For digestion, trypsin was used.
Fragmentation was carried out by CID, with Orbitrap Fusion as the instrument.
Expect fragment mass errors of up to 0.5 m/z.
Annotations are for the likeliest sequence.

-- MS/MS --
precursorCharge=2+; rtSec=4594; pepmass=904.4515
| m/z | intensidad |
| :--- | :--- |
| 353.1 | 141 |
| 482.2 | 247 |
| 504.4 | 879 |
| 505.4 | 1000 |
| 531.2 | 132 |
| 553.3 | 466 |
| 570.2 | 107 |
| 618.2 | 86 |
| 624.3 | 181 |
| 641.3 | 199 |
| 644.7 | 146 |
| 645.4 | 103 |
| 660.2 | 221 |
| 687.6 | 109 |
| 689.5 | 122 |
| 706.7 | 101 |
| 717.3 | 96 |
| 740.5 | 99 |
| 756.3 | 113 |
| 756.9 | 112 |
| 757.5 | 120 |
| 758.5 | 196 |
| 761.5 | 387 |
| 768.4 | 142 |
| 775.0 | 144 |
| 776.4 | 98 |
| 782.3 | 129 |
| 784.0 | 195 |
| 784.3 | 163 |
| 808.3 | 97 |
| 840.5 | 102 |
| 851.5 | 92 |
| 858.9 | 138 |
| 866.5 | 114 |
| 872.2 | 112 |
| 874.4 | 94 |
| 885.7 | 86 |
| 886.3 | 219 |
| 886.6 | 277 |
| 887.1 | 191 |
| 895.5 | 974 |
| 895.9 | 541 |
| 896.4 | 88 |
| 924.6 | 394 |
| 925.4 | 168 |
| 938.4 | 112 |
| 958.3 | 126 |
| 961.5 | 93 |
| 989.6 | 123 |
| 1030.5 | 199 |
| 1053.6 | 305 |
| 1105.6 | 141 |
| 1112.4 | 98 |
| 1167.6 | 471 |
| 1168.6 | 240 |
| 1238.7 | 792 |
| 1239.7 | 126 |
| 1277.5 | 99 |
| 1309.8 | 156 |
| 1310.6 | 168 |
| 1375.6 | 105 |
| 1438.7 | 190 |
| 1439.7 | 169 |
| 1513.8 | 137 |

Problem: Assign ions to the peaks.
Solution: 895.5 parent-H2O^2+; 1238.7 y11; 1167.6 y10; 553.3 b5-NH3; 924.6 y8; 761.5 y7; 482.2 b4-NH3; 1168.6 y10 M+1; 1030.5 b9-NH3; 641.3 b6; 784.0 y14^2+; 1438.7 y13; 624.3 b6-NH3; 1439.7 y13 M+1; 1309.8 y12; 1239.7 y11 M+1; 756.3 b7; 570.2 b5; 840.5 y15^2+; 1277.5 b11

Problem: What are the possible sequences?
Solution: QIQEAADQYTEGTILK, probability 99%

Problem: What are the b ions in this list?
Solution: b5, b6, b7 and b11.

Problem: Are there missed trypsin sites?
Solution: None present.